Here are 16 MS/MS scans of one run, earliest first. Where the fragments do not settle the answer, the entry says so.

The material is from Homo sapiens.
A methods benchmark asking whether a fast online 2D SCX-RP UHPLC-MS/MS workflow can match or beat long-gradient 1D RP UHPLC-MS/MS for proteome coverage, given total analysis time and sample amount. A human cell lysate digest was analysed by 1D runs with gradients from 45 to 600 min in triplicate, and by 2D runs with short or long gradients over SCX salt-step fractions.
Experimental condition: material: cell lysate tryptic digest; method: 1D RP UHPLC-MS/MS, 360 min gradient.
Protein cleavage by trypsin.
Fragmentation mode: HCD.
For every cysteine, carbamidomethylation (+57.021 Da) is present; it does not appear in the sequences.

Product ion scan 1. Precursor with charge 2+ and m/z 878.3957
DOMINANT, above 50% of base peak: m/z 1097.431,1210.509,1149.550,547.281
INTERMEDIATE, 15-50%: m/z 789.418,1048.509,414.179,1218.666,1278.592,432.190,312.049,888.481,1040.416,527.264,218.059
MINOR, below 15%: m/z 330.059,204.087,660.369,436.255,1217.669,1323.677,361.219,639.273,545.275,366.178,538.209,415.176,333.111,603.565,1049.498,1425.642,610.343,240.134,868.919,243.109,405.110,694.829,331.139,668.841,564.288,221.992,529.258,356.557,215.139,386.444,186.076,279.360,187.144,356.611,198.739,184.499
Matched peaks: 331.14 = b3-H2O; 361.22 = y3; 547.28 = y5; 660.37 = y6; 789.42 = y7; 888.48 = y8; 1048.51 = y9; 1149.55 = y10; 1278.59 = y11
Best match: FSNQ(deam)ETCVEIGESVR
Conf.: 55%
Other contenders: FSNQETCVEIGESVR at M+1 [25%]; FSN(deam)QETCVEIGESVR [15%]

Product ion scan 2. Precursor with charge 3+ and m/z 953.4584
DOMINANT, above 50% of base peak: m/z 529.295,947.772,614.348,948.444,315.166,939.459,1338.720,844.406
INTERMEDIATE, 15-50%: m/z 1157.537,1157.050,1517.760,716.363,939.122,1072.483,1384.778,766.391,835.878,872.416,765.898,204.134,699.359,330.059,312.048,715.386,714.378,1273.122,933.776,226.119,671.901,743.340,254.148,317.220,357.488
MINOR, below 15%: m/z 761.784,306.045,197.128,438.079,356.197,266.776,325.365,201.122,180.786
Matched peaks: 204.13 = y2; 226.12 = b2-H2O; 315.17 = b3; 317.22 = y3; 529.30 = y5; 714.38 = y7; 743.34 = b14-NH3²⁺; 835.88 = b16-NH3²⁺; 844.41 = b16²⁺; 872.42 = y25³⁺; 947.77 = parent-NH3³⁺; 1072.48 = y10; 1157.05 = y22²⁺
Best match: (carb)-SIAACHNVGLLAHDGQVNEDGQPDLGK
Conf.: 90%
Other contenders: none
Molecular formula: C118H188N38O43S
Monoisotopic mass: 2857.3413 Da
Backbone bonds with an ion: 9 of 26

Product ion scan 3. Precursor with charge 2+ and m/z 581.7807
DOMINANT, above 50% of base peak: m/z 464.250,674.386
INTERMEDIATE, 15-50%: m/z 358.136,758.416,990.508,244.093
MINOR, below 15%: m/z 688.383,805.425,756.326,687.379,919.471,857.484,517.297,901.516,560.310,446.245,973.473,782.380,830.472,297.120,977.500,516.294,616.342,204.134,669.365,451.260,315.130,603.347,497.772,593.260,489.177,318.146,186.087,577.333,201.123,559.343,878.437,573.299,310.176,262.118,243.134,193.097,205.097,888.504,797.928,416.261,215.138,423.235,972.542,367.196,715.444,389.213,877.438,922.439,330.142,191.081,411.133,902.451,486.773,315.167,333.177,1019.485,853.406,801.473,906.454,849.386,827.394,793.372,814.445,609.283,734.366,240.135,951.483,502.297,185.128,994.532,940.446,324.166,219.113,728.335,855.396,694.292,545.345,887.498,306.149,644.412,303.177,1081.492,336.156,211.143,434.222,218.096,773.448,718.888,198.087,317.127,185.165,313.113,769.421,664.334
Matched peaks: 186.09 = int(AN); 211.14 = int(PL); 244.09 = b2; 310.18 = y2; 317.13 = int(ANM); 318.15 = int(PGY); 330.14 = a3; 358.14 = b3; 367.20 = y3; 464.25 = y4; 489.18 = b4; 560.31 = y5-NH3; 577.33 = y5; 674.39 = y6; 805.43 = y7; 902.45 = y8-NH3; 919.47 = y8; 973.47 = y9-NH3; 990.51 = y9
Best match: (carb)-EANMPLPGYK
Conf.: 99%
Other contenders: none
Molecular formula: C51H79N13O16S
Monoisotopic mass: 1161.5488 Da
Backbone bonds with an ion: 8 of 9

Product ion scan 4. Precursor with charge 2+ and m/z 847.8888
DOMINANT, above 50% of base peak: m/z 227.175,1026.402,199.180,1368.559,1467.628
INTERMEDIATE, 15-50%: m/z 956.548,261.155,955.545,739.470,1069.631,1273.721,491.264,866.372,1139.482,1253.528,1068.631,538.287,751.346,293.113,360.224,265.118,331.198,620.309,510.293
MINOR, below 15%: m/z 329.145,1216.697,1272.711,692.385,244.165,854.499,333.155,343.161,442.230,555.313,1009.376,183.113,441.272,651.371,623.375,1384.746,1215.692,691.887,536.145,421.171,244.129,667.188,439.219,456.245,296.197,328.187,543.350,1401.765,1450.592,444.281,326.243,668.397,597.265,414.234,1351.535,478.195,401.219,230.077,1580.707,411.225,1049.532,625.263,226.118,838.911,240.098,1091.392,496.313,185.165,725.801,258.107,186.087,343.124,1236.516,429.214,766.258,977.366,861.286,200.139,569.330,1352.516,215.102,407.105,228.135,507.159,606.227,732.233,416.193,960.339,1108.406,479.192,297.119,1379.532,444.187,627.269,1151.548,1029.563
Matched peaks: 199.18 = a2; 200.14 = int(NL-CO); 215.10 = int(VD); 227.18 = b2; 228.14 = int(NL); 230.08 = int(DN); 244.13 = y2-NH3; 261.16 = y2; 326.24 = b3; 328.19 = int(LVD); 329.15 = int(VDN); 343.16 = int(DNL); 360.22 = y3; 407.11 = int(CDM); 441.27 = b4; 442.23 = int(LVDN); 491.26 = y4; 507.16 = int(DMEM); 536.15 = int(CDME); 538.29 = b5-NH3; 555.31 = b5; 620.31 = y5; 627.27 = y10²⁺; 651.37 = b6-NH3; 668.40 = b6; 725.80 = y12-NH3²⁺; 751.35 = y6; 866.37 = y7; 1009.38 = y8-NH3; 1026.40 = y8; 1139.48 = y9; 1236.52 = y10-NH3; 1253.53 = y10; 1351.54 = y11-NH3; 1368.56 = y11; 1450.59 = y12-NH3; 1467.63 = y12; 1580.71 = y13
Best match: ILVDNLCDMEMVNK at M+1
Conf.: 90%
Other contenders: none
Molecular formula: C70H120N18O24S3
Monoisotopic mass: 1692.7885 Da
Backbone bonds with an ion: 12 of 13

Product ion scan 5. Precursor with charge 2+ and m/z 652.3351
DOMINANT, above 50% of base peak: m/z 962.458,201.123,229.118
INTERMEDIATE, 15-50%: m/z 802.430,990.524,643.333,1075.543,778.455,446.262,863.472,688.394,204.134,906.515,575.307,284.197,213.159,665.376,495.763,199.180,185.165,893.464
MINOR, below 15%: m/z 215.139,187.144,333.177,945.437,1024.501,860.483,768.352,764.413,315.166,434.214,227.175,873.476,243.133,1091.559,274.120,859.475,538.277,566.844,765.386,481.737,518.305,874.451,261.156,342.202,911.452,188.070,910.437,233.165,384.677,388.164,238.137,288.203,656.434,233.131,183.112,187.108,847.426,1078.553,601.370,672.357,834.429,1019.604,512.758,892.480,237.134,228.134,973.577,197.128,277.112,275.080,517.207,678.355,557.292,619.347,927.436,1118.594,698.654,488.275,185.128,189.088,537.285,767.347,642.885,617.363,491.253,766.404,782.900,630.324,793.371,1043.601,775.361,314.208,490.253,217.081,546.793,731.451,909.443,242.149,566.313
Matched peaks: 187.11 = y2-NH3; 199.18 = int(LL-CO); 201.12 = a2; 204.13 = y2; 215.14 = int(LE-CO); 227.18 = int(LL); 228.13 = int(NL); 229.12 = b2; 243.13 = int(LE); 274.12 = int(LC); 275.08 = int(CN); 314.21 = a3; 315.17 = y3-H2O; 333.18 = y3; 342.20 = b3; 388.16 = int(LCN); 446.26 = y4; 481.74 = y8²⁺; 517.21 = int(CNLE); 538.28 = y9²⁺; 557.29 = y5-H2O; 575.31 = y5; 643.33 = parent-H2O²⁺; 688.39 = y6; 802.43 = y7; 945.44 = y8-NH3; 962.46 = y8; 1075.54 = y9
Best match: DLLCNLELEGK
Conf.: 99%
Other contenders: none
Molecular formula: C55H94N14O20S
Monoisotopic mass: 1302.6490 Da
Backbone bonds with an ion: 8 of 10

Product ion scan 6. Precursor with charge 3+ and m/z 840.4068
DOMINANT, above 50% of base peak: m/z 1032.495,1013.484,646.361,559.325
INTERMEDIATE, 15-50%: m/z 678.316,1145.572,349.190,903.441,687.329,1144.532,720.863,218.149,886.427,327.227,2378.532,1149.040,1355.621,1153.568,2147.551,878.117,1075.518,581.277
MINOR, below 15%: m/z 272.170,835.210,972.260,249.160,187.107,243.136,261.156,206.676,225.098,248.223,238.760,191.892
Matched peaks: 187.11 = b2; 218.15 = y2; 225.10 = int(SH); 349.19 = y3; 559.33 = y5; 646.36 = y6; 678.32 = b13-H2O²⁺; 687.33 = b13²⁺; 886.43 = y8-NH3; 1013.48 = b10; 1032.50 = y9; 1144.53 = b11; 1145.57 = y10; 1355.62 = b13-H2O
Best match: SVISHSVTSDMQTIEQESPIMAK at M+1
Conf.: 90%
Other contenders: none
Molecular formula: C105H176N28O39S2
Monoisotopic mass: 2517.2091 Da
Backbone bonds with an ion: 9 of 22

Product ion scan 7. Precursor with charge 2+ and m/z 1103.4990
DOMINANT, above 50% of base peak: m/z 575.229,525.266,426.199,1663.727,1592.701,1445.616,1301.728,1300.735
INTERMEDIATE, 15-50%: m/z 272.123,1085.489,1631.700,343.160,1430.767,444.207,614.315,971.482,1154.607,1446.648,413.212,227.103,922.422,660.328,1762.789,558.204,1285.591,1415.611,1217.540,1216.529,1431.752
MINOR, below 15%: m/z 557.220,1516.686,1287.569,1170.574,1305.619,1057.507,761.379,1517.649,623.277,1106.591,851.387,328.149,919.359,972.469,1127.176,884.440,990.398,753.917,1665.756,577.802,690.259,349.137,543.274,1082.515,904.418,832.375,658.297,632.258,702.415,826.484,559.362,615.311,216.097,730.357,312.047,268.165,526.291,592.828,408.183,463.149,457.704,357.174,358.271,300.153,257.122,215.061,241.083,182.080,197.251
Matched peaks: 216.10 = int(QS); 272.12 = b2; 343.16 = b3; 413.21 = y3; 426.20 = b4-H2O; 444.21 = b4; 525.27 = b5-H2O; 526.29 = y4; 543.27 = b5; 614.32 = b6; 761.38 = b7; 832.38 = y14²⁺; 884.44 = y7; 971.48 = y8; 1082.52 = y9-NH3; 1170.57 = y10; 1217.54 = b11-H2O; 1285.59 = y11; 1445.62 = y12; 1592.70 = y13; 1663.73 = y14; 1762.79 = y15
Best match: (carb)-DLATVAFCDAQSTQEIHEK
Conf.: 99%
Other contenders: none
Molecular formula: C92H144N26O35S
Monoisotopic mass: 2205.0008 Da
Backbone bonds with an ion: 12 of 18

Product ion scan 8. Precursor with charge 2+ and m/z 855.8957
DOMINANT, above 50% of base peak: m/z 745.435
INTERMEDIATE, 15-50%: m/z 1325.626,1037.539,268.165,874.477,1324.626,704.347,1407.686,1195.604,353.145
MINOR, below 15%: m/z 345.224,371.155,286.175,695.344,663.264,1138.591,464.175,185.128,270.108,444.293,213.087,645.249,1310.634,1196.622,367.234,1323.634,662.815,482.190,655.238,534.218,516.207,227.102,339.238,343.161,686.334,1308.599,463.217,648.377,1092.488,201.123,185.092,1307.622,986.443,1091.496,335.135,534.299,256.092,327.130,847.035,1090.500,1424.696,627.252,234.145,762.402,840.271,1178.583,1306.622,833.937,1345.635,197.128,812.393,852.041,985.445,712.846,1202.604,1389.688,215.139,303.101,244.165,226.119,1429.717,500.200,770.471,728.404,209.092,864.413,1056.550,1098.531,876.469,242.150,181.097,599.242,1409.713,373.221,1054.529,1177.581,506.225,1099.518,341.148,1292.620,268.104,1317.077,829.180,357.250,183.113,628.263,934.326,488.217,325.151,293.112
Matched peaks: 185.09 = int(PD-CO); 209.09 = int(EP-H2O); 213.09 = int(PD); 227.10 = int(EP); 270.11 = int(PDG); 293.11 = int(YE); 345.22 = y3; 371.16 = int(PDGT); 373.22 = y7²⁺; 444.29 = y4; 534.22 = int(PDGTY); 648.38 = y6; 663.26 = int(PDGTYE); 695.34 = y13-H2O²⁺; 704.35 = y13²⁺; 728.40 = y7-NH3; 745.44 = y7; 874.48 = y8; 1037.54 = y9; 1138.59 = y10; 1178.58 = y11-NH3; 1195.60 = y11; 1292.62 = y12-H2O; 1310.63 = y12; 1389.69 = y13-H2O; 1407.69 = y13
Best match: (carb)-MEPDGTYEPGFVGIR
Conf.: 99%
Other contenders: none
Molecular formula: C75H111N19O25S
Monoisotopic mass: 1709.7719 Da
Backbone bonds with an ion: 10 of 14

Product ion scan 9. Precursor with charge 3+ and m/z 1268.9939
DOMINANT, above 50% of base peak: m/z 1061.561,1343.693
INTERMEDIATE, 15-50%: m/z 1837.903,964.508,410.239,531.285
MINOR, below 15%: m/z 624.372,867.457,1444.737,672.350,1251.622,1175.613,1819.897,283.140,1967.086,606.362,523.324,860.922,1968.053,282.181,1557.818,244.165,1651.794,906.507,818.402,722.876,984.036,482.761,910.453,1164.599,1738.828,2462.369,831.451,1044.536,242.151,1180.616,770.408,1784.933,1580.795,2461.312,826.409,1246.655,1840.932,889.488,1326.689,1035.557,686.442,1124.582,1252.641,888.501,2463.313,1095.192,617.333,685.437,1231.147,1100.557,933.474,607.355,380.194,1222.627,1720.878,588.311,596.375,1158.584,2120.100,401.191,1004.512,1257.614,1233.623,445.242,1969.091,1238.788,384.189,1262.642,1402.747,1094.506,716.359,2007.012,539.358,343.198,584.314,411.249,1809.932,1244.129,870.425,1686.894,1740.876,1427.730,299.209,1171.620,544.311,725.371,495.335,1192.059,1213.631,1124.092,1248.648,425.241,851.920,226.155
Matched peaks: 226.16 = b2; 242.15 = int(LQ); 244.17 = y2; 282.18 = int(PAL); 283.14 = int(PAN); 343.20 = b6-NH3²⁺; 380.19 = int(PANP); 384.19 = int(TPAN); 410.24 = int(PALQ); 445.24 = y4; 482.76 = y9²⁺; 523.32 = int(PALQL); 531.29 = y10²⁺; 539.36 = b5; 544.31 = y5; 588.31 = y11²⁺; 617.33 = int(PPPPEV); 624.37 = int(PALQLT); 672.35 = y13²⁺; 716.36 = b13-H2O²⁺; 722.88 = y14²⁺; 725.37 = b13²⁺; 770.41 = y7; 826.41 = b15²⁺; 831.45 = b7; 860.92 = b16-H2O²⁺; 867.46 = y8; 910.45 = b17-H2O²⁺; 964.51 = y9; 984.04 = y19²⁺; 1035.56 = b9; 1044.54 = y10-NH3; 1061.56 = y10; 1124.09 = b21²⁺; 1158.58 = y11-NH3; 1164.60 = b10; 1171.62 = b22-H2O²⁺; 1175.61 = y11; 1180.62 = b22²⁺; 1222.63 = b23-NH3²⁺; 1231.15 = b23²⁺; 1233.62 = b11-H2O; 1246.66 = y12; 1251.62 = b11; 1262.64 = parent-H2O³⁺; 1326.69 = y13-NH3; 1343.69 = y13; 1427.73 = y14-NH3; 1444.74 = y14; 1557.82 = y15; 1580.80 = b14; 1651.79 = b15; 1738.83 = b16; 1819.90 = b17-H2O; 1837.90 = b17; 1967.09 = y19; 2461.31 = b23
Best match: KPSLLYEGFESPTMASVPALQLTPANPPPPEVSNPK at M+1
Conf.: 90%
Other contenders: none
Molecular formula: C173H271N41O53S
Monoisotopic mass: 3802.9492 Da
Backbone bonds with an ion: 23 of 35

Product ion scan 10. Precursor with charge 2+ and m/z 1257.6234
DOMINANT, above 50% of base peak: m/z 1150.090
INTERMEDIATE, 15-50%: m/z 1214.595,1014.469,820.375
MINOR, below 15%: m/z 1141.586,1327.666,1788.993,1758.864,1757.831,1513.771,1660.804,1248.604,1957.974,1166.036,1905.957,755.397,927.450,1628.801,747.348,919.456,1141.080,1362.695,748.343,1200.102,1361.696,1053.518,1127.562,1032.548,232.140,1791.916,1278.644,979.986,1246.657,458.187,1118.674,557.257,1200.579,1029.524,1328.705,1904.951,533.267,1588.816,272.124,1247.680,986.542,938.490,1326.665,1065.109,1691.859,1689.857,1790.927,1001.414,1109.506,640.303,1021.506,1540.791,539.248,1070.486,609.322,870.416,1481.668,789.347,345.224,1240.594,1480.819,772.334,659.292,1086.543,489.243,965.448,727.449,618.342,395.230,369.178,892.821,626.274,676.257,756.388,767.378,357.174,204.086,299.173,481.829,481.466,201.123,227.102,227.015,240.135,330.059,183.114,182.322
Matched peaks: 395.23 = int(PPSI); 533.27 = y4; 609.32 = b6; 820.38 = y7; 919.46 = y8; 1021.51 = b10-H2O; 1032.55 = y9; 1141.08 = y21-H2O²⁺; 1141.59 = y21-NH3²⁺; 1150.09 = y21²⁺; 1246.66 = y11; 1248.60 = parent-NH3²⁺; 1361.70 = y12; 1362.70 = y12+i; 1588.82 = y14; 1689.86 = y15; 1790.93 = y16; 1791.92 = y16+i; 1904.95 = y17; 1905.96 = y17+i
Best match: DVPPSINTTNIDTLLVATDQTER at M+1
Conf.: 90%
Other contenders: none
Molecular formula: C106H177N29O41
Monoisotopic mass: 2512.2657 Da
Backbone bonds with an ion: 11 of 22
Likely interfering peptide: DGVADVSIEDSVISLSGDHCIIGR, charge 2, m/z 1257.61; its peaks: 232.14 = y2; 272.12 = b3; 345.22 = y3; 458.19 = b5; 557.26 = b6; 618.34 = y5; 755.40 = y6; 927.45 = y8; 1127.56 = y10; 1214.60 = y11; 1513.77 = y14; 1628.80 = y15; 1957.97 = y18

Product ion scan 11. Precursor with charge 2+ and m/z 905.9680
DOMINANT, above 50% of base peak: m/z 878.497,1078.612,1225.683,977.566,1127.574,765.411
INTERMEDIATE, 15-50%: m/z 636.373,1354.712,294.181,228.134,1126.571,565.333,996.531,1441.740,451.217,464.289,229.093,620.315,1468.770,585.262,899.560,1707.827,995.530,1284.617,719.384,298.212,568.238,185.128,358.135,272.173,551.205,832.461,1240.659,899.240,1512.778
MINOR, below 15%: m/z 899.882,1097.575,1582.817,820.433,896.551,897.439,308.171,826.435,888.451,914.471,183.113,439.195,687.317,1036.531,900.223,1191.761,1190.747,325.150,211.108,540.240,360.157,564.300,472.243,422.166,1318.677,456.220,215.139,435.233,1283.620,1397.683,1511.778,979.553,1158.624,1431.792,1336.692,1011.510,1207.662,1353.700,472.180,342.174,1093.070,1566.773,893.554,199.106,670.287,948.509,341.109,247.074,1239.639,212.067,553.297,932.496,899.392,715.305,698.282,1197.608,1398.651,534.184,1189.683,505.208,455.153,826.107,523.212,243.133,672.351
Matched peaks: 211.11 = b2-NH3; 215.14 = int(LE-CO); 228.13 = b2; 229.09 = int(NN); 243.13 = int(LE); 294.18 = y2; 325.15 = b3-NH3; 342.17 = b3; 358.14 = int(NNE); 439.20 = b4-NH3; 456.22 = b4; 464.29 = y4; 472.18 = int(NNNE); 565.33 = y5; 568.24 = b5-NH3; 585.26 = b5; 636.37 = y6; 715.31 = b6-NH3; 765.41 = y7; 878.50 = y8; 977.57 = y9; 1078.61 = y10; 1207.66 = y11-H2O; 1225.68 = y11; 1354.71 = y12; 1468.77 = y13; 1582.82 = y14
Best match: LNNNEFTVLEATGIFK at M+1
Conf.: 90%
Other contenders: none
Molecular formula: C82H128N20O26
Monoisotopic mass: 1808.9309 Da
Backbone bonds with an ion: 12 of 15

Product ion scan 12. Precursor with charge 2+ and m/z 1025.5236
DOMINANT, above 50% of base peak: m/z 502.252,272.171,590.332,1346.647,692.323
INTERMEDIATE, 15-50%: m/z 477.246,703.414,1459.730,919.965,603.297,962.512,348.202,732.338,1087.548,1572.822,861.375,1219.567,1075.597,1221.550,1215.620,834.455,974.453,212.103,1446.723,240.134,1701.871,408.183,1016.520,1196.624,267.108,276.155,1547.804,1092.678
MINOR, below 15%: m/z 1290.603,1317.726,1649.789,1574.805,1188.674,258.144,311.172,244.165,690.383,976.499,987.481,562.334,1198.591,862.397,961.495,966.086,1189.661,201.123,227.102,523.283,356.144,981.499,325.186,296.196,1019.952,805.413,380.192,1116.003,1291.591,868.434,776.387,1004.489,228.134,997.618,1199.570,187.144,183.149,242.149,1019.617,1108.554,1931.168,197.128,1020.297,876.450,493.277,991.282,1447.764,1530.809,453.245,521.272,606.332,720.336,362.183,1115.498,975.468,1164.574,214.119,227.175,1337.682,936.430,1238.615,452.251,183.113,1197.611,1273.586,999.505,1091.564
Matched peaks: 183.15 = a2; 227.10 = int(PE); 227.18 = int(LI); 242.15 = int(QL); 258.14 = y2-H2O; 267.11 = int(HE); 276.16 = y2; 348.20 = b3; 356.14 = int(PEE); 362.18 = int(LHE-H2O); 380.19 = int(LHE); 477.25 = b4; 493.28 = int(LHEL); 502.25 = y4; 562.33 = a5; 590.33 = b5; 603.30 = y5; 703.41 = b6; 732.34 = y6; 834.46 = b7; 861.38 = y7; 919.97 = y15²⁺; 962.51 = b8; 974.45 = y8; 976.50 = y16²⁺; 1016.52 = parent-NH3²⁺; 1075.60 = b9; 1087.55 = y9; 1188.67 = b10; 1197.61 = y10-H2O; 1198.59 = y10-NH3; 1215.62 = y10; 1317.73 = b11; 1346.65 = y11; 1459.73 = y12; 1530.81 = b13-NH3; 1547.80 = b13; 1572.82 = y13; 1701.87 = y14
Best match: PLHELIMQLLEETPEEK at M+1
Conf.: 90%
Other contenders: none
Molecular formula: C91H149N21O30S
Monoisotopic mass: 2048.0500 Da
Backbone bonds with an ion: 14 of 16

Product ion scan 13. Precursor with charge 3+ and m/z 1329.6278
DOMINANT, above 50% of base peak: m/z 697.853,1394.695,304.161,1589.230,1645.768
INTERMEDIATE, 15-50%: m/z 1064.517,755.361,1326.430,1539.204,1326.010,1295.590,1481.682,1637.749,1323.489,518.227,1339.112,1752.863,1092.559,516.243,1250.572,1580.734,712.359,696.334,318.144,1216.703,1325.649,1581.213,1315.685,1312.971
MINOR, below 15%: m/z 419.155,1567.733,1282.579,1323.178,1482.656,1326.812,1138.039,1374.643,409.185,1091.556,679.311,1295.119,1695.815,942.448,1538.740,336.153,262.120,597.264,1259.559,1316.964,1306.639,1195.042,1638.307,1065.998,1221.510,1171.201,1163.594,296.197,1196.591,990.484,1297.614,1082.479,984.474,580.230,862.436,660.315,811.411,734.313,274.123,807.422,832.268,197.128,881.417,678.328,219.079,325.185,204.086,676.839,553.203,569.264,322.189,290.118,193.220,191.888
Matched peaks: 197.13 = int(VP); 262.12 = int(FN); 296.20 = int(VPV); 304.16 = y2; 318.14 = b3-H2O; 336.15 = b3; 409.19 = int(FFN); 516.24 = y4; 580.23 = b5-NH3; 597.26 = b5; 678.33 = b6-H2O; 679.31 = b6-NH3; 696.33 = b6; 697.85 = y12²⁺; 712.36 = y6; 734.31 = int(PFCTID); 755.36 = y13²⁺; 862.44 = y15²⁺; 942.45 = y16²⁺; 1064.52 = y18²⁺; 1138.04 = y19²⁺; 1250.57 = y21-H2O²⁺; 1295.12 = y22²⁺; 1394.70 = y12; 1481.68 = y26²⁺; 1580.73 = b15-NH3; 1589.23 = y28²⁺; 1637.75 = b29²⁺; 1645.77 = y29²⁺
Best match: STFFNVLTNSQASAENFPFCTIDPNESRVPVPDER at M+1
Conf.: 75%
Other contenders: STFFNVLTNSQASAEN(deam)FPFCTIDPNESRVPVPDER [15%]
Deamidation and a 13C precursor both add about 1 Da.

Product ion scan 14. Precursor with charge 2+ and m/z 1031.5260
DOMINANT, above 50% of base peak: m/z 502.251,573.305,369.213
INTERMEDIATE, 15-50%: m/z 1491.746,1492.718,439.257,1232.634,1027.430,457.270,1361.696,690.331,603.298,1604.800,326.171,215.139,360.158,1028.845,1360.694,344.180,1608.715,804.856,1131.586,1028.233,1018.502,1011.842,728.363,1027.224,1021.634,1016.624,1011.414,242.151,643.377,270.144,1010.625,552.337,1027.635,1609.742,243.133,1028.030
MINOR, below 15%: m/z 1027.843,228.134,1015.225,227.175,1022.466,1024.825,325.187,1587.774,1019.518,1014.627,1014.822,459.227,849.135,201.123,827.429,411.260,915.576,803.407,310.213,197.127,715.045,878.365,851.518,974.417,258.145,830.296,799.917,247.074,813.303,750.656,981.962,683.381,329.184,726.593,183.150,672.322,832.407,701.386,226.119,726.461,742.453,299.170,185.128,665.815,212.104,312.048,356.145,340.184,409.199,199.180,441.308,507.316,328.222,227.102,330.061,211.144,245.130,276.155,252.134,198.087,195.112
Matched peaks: 215.14 = a2; 243.13 = b2; 258.15 = y2-H2O; 276.16 = y2; 310.21 = int(ITL-H2O); 326.17 = b3-H2O; 328.22 = int(ITL); 329.18 = int(TLN); 344.18 = b3; 356.15 = int(PEE); 439.26 = b4-H2O; 441.31 = int(ITLL); 457.27 = b4; 502.25 = y4; 552.34 = b5-H2O; 603.30 = y5; 672.32 = y6-H2O; 683.38 = b6-H2O; 690.33 = y6; 701.39 = b6; 803.41 = y7; 1018.50 = y9; 1131.59 = y10; 1232.63 = y11; 1360.69 = y12; 1361.70 = y12+i; 1491.75 = y13; 1587.77 = y14-NH3; 1604.80 = y14
Best match: EITLLMQTLNTLSTPEEK at M+1
Conf.: 80%
Other contenders: EITLLMQ(deam)TLNTLSTPEEK [10%]
Deamidation and a 13C precursor both add about 1 Da.

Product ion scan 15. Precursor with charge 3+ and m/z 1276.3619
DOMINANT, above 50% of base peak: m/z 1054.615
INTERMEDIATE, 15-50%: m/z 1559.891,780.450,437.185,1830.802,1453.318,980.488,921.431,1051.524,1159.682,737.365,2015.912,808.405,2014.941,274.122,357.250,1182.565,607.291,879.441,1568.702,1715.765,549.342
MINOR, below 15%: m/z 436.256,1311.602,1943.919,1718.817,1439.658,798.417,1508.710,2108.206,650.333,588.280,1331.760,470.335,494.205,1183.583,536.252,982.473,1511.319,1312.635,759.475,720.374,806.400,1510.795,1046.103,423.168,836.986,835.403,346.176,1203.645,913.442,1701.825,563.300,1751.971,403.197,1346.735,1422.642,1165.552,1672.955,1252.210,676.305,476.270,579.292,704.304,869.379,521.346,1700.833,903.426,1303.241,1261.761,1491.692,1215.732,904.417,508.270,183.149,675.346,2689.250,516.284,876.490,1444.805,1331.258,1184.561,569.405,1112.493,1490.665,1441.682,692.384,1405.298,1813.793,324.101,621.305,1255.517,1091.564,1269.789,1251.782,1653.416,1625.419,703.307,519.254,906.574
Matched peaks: 357.25 = y3; 403.20 = int(PFGT); 436.26 = int(QPLP); 470.34 = y4; 549.34 = int(PPLQI); 569.41 = y5; 588.28 = int(PFGTGQ); 780.45 = y14²⁺; 806.40 = b8; 836.99 = y15²⁺; 903.43 = b9-H2O; 904.42 = b9-NH3; 906.57 = y8; 921.43 = b9; 1046.10 = y19-NH3²⁺; 1054.62 = y19²⁺; 1159.68 = y21²⁺; 1165.55 = b11; 1252.21 = y23²⁺; 1331.26 = y25²⁺; 1331.76 = y25²⁺+i; 1453.32 = y27²⁺; 1491.69 = b15-NH3; 1508.71 = b15; 1559.89 = y14; 1672.96 = y15; 1700.83 = b17-H2O; 1701.83 = b17-NH3; 1718.82 = b17; 2108.21 = y19
Best match: LSSSFGNLDPFGTGQPLPPLQIPQQTAQHSIVLPLK at M+1
Conf.: 85%
Other contenders: none
Molecular formula: C175H277N45O51
Monoisotopic mass: 3825.0465 Da
Backbone bonds with an ion: 12 of 35

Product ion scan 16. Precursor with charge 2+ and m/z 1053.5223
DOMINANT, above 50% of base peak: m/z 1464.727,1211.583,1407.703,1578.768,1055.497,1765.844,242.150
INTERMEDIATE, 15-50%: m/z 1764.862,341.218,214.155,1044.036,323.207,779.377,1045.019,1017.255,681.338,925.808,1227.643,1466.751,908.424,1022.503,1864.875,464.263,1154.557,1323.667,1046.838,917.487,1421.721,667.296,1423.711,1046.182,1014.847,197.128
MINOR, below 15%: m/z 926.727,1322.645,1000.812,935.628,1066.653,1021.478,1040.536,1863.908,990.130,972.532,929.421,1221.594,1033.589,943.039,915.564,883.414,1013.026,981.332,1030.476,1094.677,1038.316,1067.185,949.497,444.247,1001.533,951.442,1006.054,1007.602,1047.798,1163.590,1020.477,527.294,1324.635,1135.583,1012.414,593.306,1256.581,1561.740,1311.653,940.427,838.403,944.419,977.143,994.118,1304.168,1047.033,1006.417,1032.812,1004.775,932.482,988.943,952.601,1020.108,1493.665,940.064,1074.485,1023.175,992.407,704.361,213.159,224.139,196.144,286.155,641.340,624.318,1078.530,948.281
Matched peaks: 197.13 = int(PV); 213.16 = int(IV); 214.16 = a2; 224.14 = b2-H2O; 242.15 = b2; 286.16 = int(VW); 323.21 = b3-H2O; 341.22 = b3; 464.26 = y4; 527.29 = b4; 593.31 = y5; 624.32 = b5-NH3; 641.34 = b5; 681.34 = b6-NH3; 704.36 = y12²⁺; 779.38 = y6; 908.42 = y7; 1044.04 = parent-H2O²⁺; 1055.50 = y8; 1154.56 = y9; 1211.58 = y10; 1407.70 = y12; 1464.73 = y13; 1561.74 = y14-NH3; 1578.77 = y14; 1764.86 = y15; 1863.91 = y16
Best match: QIVWNGPVGVFEWEAFAR at M+1
Conf.: 90%
Other contenders: none
Molecular formula: C101H141N25O25
Monoisotopic mass: 2104.0530 Da
Backbone bonds with an ion: 12 of 17